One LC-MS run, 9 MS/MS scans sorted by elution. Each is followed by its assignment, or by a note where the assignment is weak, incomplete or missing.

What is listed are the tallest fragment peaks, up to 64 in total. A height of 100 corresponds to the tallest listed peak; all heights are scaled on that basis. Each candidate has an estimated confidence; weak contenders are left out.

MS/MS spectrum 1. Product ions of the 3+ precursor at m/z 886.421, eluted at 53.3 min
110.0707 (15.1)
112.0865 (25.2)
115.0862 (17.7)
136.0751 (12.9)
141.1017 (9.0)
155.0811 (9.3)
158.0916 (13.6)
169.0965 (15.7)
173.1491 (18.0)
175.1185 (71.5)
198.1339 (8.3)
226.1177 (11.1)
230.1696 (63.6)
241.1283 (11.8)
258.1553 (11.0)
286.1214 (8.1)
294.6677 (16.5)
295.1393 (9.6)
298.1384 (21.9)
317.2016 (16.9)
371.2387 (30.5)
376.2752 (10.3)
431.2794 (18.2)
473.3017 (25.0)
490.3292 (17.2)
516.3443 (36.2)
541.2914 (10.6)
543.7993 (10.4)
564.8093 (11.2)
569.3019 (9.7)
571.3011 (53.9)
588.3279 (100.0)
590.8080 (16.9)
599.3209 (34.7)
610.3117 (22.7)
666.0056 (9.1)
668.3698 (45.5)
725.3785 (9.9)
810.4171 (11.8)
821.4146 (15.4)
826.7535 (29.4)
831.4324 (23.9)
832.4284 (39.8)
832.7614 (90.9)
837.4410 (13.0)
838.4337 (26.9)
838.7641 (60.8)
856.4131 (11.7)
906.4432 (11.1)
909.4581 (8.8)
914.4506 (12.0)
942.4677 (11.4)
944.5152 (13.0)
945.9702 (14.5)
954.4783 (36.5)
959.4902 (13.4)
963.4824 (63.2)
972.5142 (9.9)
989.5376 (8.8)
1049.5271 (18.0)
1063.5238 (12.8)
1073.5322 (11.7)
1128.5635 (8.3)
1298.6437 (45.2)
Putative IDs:
#1 [+229.1629]-SRDPGMVRS[+79.9663]PQNQYPAELM[+15.9949]R (0.90)
Modified residues: a TMT 6/10/11-plex tag on the N-terminus, phosphorylation on S9 and oxidation on M19 | Calculated mass: 2656.2454 Da
Fragment assignments: y1 (175.1185); b1 (317.2016); b2 (473.3017); b3 (588.3279); b3^2 (294.6677); b7 (972.5142); b8^2 (564.8093); y1-17 (158.0916); y2-64 (258.1553); y3-64 (371.2387); y6-64 (668.3698); y7-64 (831.4324); y8-64 (959.4902); y9-64 (1073.5322); y11-64 (1298.6437); b3-17 (571.3011); b5-17 (725.3785); b6-17 (856.4131); b9-98^2 (599.3209); b14-98^2 (914.4506); a7 (944.5152); int(PGM) (286.1214); int(PAE) (298.1384); int(PGMVR) (541.2914); imm R-17 (112.0865); imm Y (136.0751); intact tag (230.1696)

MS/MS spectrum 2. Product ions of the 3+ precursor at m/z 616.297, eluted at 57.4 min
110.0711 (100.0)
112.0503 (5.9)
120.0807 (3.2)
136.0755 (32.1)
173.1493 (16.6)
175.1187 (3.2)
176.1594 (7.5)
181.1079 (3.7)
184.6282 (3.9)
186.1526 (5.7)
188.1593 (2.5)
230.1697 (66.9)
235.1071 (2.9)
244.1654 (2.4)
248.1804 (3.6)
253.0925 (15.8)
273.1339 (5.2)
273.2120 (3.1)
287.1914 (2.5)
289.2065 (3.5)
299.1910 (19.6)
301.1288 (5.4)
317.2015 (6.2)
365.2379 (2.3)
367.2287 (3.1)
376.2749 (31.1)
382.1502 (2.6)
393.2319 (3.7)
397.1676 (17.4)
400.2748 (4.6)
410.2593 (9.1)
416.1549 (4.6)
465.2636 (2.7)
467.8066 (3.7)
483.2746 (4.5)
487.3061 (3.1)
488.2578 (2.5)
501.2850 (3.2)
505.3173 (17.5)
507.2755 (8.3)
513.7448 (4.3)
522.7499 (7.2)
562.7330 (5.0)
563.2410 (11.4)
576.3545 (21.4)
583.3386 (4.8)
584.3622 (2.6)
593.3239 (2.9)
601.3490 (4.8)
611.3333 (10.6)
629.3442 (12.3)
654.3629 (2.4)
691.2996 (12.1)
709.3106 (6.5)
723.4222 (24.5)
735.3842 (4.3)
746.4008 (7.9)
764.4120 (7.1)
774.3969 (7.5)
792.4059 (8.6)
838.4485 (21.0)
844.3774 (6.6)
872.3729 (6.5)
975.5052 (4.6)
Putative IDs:
#1 [+229.1629]-S[+79.9663]PSQYHDFAEK[+229.1629] (0.99)
Modified residues: a TMT 6/10/11-plex tag on the N-terminus, phosphorylation on S1 and a TMT 6/10/11-plex tag on K11 | Calculated mass: 1845.8704 Da
Fragment assignments: y1 (376.2749); y2 (505.3173); y3 (576.3545); y4 (723.4222); y5 (838.4485); y6 (975.5052); y6^2 (488.2578); b1 (397.1676); b4 (709.3106); b5 (872.3729); b7^2 (562.7330); y2-18 (487.3061); b3-98 (483.2746); b3-18 (563.2410); b4-98 (611.3333); b4-18 (691.2996); b5-98 (774.3969); b7-98^2 (513.7448); a5 (844.3774); int(HD) (253.0925); int(YH-28) (273.1339); int(YH) (301.1288); int(YHD) (416.1549); imm H (110.0711); imm F (120.0807); imm Y (136.0755); intact tag (230.1697)

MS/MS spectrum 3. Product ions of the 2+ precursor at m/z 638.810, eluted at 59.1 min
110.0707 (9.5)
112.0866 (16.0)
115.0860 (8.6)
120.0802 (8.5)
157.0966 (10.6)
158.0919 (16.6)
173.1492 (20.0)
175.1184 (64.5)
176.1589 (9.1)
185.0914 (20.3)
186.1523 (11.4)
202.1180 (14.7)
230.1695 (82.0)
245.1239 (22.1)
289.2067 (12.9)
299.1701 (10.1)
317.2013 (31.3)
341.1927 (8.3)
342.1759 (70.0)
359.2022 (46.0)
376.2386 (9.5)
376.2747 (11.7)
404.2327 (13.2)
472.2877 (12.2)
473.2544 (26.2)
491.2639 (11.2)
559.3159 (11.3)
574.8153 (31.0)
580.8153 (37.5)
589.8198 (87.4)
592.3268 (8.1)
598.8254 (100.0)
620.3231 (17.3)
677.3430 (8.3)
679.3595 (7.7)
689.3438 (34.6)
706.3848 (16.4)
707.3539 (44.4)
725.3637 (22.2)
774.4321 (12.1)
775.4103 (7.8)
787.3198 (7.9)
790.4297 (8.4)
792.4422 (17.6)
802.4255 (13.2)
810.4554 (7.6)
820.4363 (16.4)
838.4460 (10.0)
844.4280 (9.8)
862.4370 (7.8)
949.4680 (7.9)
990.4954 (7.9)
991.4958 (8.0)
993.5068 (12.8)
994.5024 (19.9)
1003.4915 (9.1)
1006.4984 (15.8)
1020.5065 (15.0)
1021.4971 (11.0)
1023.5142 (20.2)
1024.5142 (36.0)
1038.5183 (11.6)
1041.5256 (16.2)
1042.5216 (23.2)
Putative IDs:
#1 [+229.1629]-SSS[+79.9663]FSLPSR (0.95)
Modified residues: a TMT 6/10/11-plex tag on the N-terminus and phosphorylation on S3 | Calculated mass: 1275.6063 Da
Fragment assignments: y1 (175.1184); y3 (359.2022); y4 (472.2877); y5 (559.3159); y6 (706.3848); b1 (317.2013); b2 (404.2327); y1-17 (158.0919); y2-17 (245.1239); y3-18 (341.1927); y3-17 (342.1759); y7-98 (775.4103); y8-98 (862.4370); b3-98 (473.2544); b4-98 (620.3231); b5-98 (707.3539); b5-18 (787.3198); b6-98 (820.4363); a1 (289.2067); a2 (376.2386); prec-98^2 (589.8198); int(PS-28) (157.0966); int(PS) (185.0914); imm R-17 (112.0866); imm F (120.0802); intact tag (230.1695)

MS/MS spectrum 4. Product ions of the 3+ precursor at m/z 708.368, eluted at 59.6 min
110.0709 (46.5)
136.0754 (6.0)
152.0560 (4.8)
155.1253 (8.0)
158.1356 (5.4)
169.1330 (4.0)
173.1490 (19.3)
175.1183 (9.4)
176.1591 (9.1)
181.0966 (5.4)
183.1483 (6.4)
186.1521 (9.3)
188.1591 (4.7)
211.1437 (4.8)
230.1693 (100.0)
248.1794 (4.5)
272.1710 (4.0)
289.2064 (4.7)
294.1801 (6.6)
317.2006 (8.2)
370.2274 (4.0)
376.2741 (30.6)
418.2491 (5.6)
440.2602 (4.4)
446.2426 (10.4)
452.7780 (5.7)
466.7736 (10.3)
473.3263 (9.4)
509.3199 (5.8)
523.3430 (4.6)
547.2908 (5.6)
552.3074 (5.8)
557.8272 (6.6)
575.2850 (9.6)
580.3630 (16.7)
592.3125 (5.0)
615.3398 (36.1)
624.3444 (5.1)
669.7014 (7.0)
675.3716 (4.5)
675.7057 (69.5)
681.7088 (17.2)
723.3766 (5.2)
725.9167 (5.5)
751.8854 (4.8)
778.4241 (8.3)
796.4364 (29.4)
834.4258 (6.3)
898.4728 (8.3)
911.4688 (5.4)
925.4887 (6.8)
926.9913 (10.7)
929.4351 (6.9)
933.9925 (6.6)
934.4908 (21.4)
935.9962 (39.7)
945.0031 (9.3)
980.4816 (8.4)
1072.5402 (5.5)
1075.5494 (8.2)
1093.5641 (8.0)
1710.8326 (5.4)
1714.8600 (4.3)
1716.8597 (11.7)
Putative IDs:
#1 [+229.1629]-SEEK[+229.1629]IS[+79.9663]DSEGFK[+229.1629] (0.99)
Modified residues: a TMT 6/10/11-plex tag on the N-terminus, a TMT 6/10/11-plex tag on K4, phosphorylation on S6 and a TMT 6/10/11-plex tag on K12 | Calculated mass: 2122.0804 Da
Fragment assignments: y1 (376.2741); y2 (523.3430); y3 (580.3630); y5 (796.4364); y6 (911.4688); b1 (317.2006); b2 (446.2426); b3 (575.2850); b4^2 (466.7736); y5-18 (778.4241); y7-98 (980.4816); y8-98 (1093.5641); y9-98^2 (725.9167); b6-98^2 (557.8272); b7-98^2 (615.3398); b9-98^2 (723.3766); b10-98^2 (751.8854); a1 (289.2064); a2 (418.2491); a3 (547.2908); prec-98^3 (675.7057); intact tag (230.1693)

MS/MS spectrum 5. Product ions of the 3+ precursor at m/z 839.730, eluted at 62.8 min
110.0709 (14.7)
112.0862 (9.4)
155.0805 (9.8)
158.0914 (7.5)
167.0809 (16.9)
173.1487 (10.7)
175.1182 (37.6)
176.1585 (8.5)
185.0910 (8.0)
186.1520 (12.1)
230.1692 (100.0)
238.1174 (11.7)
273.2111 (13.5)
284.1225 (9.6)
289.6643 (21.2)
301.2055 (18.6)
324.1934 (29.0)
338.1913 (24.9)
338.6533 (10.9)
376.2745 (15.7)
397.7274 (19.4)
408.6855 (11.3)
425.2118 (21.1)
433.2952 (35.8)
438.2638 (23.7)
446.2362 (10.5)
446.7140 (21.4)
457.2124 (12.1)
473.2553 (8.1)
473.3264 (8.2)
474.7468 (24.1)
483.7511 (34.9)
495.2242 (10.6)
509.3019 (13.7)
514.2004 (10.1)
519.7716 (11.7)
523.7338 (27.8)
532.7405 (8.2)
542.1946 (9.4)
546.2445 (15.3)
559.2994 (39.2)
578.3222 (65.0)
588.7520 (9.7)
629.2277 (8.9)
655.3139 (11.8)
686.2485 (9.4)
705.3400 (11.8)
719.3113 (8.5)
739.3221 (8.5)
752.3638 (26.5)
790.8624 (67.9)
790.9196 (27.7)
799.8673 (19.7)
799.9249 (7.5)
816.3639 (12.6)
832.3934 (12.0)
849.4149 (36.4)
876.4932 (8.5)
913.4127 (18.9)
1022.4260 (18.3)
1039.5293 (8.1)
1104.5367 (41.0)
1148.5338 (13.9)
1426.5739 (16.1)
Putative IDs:
#1 [+229.1629]-AHAS[+79.9663]PFSGALTPSAPPGPEM[+15.9949]NR (0.90)
Modified residues: a TMT 6/10/11-plex tag on the N-terminus, phosphorylation on S4 and oxidation on M20 | Calculated mass: 2516.1722 Da
Fragment assignments: y1 (175.1182); y6 (719.3113); y7 (816.3639); y7^2 (408.6855); y8 (913.4127); y8^2 (457.2124); b1 (301.2055); b2 (438.2638); b3 (509.3019); b4^2 (338.6533); b8^2 (532.7405); y1-17 (158.0914); y6-64 (655.3139); y7-64 (752.3638); y8-64 (849.4149); y8-64^2 (425.2118); y11-64 (1104.5367); y16-17^2 (790.8624); b4-98 (578.3222); b4-98^2 (289.6643); b5-98^2 (338.1913); b7-18^2 (495.2242); b8-98^2 (483.7511); b8-18^2 (523.7338); a1 (273.2111); int(GPE) (284.1225); imm H (110.0709); imm R-17 (112.0862); intact tag (230.1692)

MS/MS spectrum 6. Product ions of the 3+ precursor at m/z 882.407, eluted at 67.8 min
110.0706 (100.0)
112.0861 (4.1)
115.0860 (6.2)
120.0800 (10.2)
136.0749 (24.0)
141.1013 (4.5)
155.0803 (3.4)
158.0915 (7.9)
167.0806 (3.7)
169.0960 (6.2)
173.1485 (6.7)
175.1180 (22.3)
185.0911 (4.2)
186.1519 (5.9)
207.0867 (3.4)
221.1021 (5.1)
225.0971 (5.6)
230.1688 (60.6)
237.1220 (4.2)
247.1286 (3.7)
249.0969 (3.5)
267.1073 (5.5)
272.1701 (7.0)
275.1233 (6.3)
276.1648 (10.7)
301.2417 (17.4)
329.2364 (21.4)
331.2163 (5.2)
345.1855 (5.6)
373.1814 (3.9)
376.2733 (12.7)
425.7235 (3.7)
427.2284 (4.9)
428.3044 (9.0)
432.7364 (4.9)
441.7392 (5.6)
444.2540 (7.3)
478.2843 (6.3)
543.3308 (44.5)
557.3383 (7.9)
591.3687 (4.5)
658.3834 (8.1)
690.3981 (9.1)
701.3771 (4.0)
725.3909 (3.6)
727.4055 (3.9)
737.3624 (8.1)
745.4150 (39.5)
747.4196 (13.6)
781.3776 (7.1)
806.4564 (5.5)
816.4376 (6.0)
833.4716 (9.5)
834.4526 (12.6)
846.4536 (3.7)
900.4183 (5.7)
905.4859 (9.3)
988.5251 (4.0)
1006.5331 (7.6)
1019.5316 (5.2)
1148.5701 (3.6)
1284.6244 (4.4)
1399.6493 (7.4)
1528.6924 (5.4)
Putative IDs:
#1 [+229.1629]-VVDFGSATYDDEHHSTLVS[+79.9663]TR (0.90)
#2 [+229.1629]-VVDFGSATYDDEHHSTLVST[+79.9663]R (0.05)
The site of the modification is ambiguous.
Modified residues: a TMT 6/10/11-plex tag on the N-terminus and phosphorylation on S19 | Calculated mass: 2644.2009 Da
Fragment assignments (top candidate): y1 (175.1180); y2 (276.1648); b1 (329.2364); b2 (428.3044); b3 (543.3308); b4 (690.3981); b5 (747.4196); b6 (834.4526); b7 (905.4859); b8 (1006.5331); b10 (1284.6244); b11 (1399.6493); b12 (1528.6924); y1-17 (158.0915); y3-98 (345.1855); y4-98 (444.2540); y5-98 (557.3383); y6-98 (658.3834); y7-98 (745.4150); y8-98^2 (441.7392); y9-98 (1019.5316); y10-98 (1148.5701); b6-18 (816.4376); b8-18 (988.5251); a1 (301.2417); a6 (806.4564); int(HS-18) (207.0867); int(HS) (225.0971); int(HH-28) (247.1286); int(EH-18) (249.0969); int(EH) (267.1073); int(HH) (275.1233); imm H (110.0706); imm R-17 (112.0861); imm F (120.0800); imm Y (136.0749); intact tag (230.1688)

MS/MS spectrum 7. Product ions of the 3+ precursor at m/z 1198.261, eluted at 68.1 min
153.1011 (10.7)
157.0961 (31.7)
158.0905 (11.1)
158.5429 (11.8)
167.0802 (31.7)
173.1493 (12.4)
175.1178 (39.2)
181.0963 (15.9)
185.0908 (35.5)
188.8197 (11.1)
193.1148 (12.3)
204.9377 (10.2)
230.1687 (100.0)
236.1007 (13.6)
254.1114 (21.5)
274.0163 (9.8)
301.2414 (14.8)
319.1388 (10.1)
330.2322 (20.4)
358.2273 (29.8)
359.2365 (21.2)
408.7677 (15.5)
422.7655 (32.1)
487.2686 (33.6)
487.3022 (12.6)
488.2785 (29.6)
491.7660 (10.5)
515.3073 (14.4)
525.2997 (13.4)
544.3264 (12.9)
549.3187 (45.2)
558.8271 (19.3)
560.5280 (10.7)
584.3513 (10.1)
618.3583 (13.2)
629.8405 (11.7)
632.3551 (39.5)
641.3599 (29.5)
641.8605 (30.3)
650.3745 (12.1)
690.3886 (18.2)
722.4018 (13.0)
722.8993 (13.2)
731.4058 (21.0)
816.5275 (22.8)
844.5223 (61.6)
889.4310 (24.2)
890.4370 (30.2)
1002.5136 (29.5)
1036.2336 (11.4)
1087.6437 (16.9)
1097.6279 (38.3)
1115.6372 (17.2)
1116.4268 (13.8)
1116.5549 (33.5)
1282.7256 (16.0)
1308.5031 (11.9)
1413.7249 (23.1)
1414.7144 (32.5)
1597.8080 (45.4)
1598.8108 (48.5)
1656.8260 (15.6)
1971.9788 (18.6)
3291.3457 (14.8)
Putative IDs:
#1 [+229.1629]-QEK[+229.1629]PSSPS[+79.9663]PM[+15.9949]PSSTPSPSLNLGNTEEAIR (0.35)
#2 [+229.1629]-QEK[+229.1629]PSS[+79.9663]PSPM[+15.9949]PSSTPSPSLNLGNTEEAIR (0.35)
#3 [+229.1629]-QEK[+229.1629]PS[+79.9663]SPSPM[+15.9949]PSSTPSPSLNLGNTEEAIR (0.10)
#4 [+229.1629]-QEK[+229.1629]PSSPSPM[+15.9949]PSST[+79.9663]PSPSLNLGNTEEAIR (0.05)
The site of the modification is ambiguous.
Fragment assignments (top candidate): y1 (175.1178); y3 (359.2365); y4 (488.2785); y8 (889.4310); y9 (1002.5136); y10 (1116.5549); y13 (1413.7249); y15 (1597.8080); b1 (358.2273); b2 (487.2686); b3 (844.5223); b3^2 (422.7655); b6 (1115.6372); y1-17 (158.0905); b6-18 (1097.6279); b6-18^2 (549.3187); b8-98^2 (641.3599); b11-64 (1656.8260); a1 (330.2322); a3 (816.5275); a6 (1087.6437); int(PS-28) (157.0961); int(PS-18) (167.0802); int(PS) (185.0908); int(EK[+229.1629]) (487.3022); int(PSLNL) (525.2997); intact tag (230.1687); b8-98^2+i (641.8605); y15+i (1598.8108)

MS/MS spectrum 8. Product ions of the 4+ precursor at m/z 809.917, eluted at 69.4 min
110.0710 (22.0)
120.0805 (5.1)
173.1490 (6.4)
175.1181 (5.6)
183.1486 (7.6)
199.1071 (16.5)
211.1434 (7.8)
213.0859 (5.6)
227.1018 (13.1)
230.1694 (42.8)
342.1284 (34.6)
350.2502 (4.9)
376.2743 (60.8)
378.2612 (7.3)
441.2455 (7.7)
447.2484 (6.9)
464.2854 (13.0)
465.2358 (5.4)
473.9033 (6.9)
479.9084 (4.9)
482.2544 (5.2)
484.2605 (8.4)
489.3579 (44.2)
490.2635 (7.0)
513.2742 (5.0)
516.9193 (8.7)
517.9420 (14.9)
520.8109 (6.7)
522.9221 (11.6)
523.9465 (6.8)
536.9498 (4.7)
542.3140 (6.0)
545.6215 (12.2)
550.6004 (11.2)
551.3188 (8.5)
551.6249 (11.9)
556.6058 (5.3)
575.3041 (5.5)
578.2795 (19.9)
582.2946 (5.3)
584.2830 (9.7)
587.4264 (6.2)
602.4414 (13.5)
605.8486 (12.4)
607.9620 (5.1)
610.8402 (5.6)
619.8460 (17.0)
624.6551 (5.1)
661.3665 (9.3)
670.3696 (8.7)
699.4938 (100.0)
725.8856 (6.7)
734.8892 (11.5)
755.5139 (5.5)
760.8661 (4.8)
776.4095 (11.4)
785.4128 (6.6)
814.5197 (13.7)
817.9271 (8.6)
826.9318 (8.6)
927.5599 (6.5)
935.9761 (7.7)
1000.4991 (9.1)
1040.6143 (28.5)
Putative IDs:
#1 [+229.1629]-K[+229.1629]VS[+79.9663]GDSSHTETTAEEVPEDPLLK[+229.1629] (0.99)
Modified residues: a TMT 6/10/11-plex tag on the N-terminus, a TMT 6/10/11-plex tag on K1, phosphorylation on S3 and a TMT 6/10/11-plex tag on K23 | Calculated mass: 3235.6470 Da
Fragment assignments: y1 (376.2743); y2 (489.3579); y3 (602.4414); y4 (699.4938); y4^2 (350.2502); y5 (814.5197); y7 (1040.6143); y7^2 (520.8109); b1 (587.4264); b5^2 (513.2742); b9^3 (479.9084); b10^3 (522.9221); b11^3 (556.6058); b3-98 (755.5139); b3-98^2 (378.2612); b4-17^2 (447.2484); b5-98 (927.5599); b5-98^2 (464.2854); b7-98^2 (551.3188); b8-98^2 (619.8460); b9-98^2 (670.3696); b10-98^2 (734.8892); b14-98^2 (935.9761); b15-98^2 (1000.4991); int(PL-28) (183.1486); int(PE-28) (199.1071); int(PL) (211.1434); int(DP) (213.0859); int(PE) (227.1018); int(PED) (342.1284); imm H (110.0710); intact tag (230.1694)

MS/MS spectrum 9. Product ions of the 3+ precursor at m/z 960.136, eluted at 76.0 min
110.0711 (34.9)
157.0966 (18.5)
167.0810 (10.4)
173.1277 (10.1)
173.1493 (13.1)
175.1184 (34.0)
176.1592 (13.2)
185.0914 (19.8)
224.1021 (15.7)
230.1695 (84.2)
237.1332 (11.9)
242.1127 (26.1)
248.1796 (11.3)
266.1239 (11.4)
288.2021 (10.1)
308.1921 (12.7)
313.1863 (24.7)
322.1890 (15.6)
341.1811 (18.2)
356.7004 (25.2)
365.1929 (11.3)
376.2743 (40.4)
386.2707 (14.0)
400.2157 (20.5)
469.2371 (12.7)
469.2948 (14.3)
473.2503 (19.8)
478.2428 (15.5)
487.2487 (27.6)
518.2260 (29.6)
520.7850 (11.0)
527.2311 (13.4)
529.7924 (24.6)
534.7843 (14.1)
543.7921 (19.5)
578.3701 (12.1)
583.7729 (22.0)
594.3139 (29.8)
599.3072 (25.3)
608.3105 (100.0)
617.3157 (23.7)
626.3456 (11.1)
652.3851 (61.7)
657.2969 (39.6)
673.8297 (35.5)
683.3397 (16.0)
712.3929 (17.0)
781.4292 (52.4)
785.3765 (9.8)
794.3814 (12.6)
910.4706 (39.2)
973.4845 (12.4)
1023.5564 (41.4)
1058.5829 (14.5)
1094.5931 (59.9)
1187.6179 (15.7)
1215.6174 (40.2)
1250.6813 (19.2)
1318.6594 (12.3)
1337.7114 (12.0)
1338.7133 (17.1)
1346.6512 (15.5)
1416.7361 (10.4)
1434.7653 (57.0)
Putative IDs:
#1 [+229.1629]-RQES[+79.9663]SSSLEMPSGVALEEGAHVLR (0.90)
#2 [+229.1629]-RQESS[+79.9663]SSLEMPSGVALEEGAHVLR (0.05)
The site of the modification is ambiguous.
Modified residues: a TMT 6/10/11-plex tag on the N-terminus and phosphorylation on S4 | Calculated mass: 2877.3895 Da
Fragment assignments (top candidate): y1 (175.1184); y2 (288.2021); y6 (652.3851); y7 (781.4292); y8 (910.4706); y9 (1023.5564); y10 (1094.5931); y12 (1250.6813); y13 (1337.7114); y14 (1434.7653); b1 (386.2707); b3^2 (322.1890); b9^2 (657.2969); b3-17 (626.3456); b3-18^2 (313.1863); b4-98 (712.3929); b4-98^2 (356.7004); b5-98^2 (400.2157); b7-98 (973.4845); b7-98^2 (487.2487); b7-18^2 (527.2311); b8-98^2 (543.7921); b8-18^2 (583.7729); b9-98 (1215.6174); b9-98^2 (608.3105); b10-98 (1346.6512); b10-98^2 (673.8297); b13-98^2 (794.3814); int(GV) (157.0966); int(PS-18) (167.0810); int(PS) (185.0914); int(PSG-18) (224.1021); int(HV) (237.1332); int(PSG) (242.1127); int(GAH) (266.1239); int(PSGV) (341.1811); int(GAHV) (365.1929); imm H (110.0711); intact tag (230.1695); y13+i (1338.7133)

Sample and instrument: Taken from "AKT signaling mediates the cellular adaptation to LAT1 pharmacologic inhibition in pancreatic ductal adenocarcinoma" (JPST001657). Sampled organism(s): Homo sapiens. Proteins were digested with trypsin. Which instrument? Q Exactive.